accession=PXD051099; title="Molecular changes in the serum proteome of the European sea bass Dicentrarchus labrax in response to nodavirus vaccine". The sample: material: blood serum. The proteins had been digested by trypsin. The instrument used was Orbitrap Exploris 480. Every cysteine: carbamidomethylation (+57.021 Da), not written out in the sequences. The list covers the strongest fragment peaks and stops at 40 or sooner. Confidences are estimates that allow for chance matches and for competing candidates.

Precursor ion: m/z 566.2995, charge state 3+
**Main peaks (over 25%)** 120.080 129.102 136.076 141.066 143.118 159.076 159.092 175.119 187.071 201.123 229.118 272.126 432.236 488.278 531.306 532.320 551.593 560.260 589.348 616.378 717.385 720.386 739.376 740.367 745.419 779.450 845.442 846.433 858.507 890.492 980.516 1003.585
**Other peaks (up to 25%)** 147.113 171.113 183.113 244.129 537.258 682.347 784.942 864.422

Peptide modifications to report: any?
No, nothing to report.

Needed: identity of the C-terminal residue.
R, arginine.

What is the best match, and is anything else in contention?
GELQEHLGIMGPFIR 99%

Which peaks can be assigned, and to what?
immonium F at 120.080; a2+ at 159.076; y1+ at 175.119; b2+ at 187.071; y4+ at 532.320; y5+ at 589.348; y6+ at 720.386; b8+ at 864.422; y8+ at 890.492; y9+ at 1003.585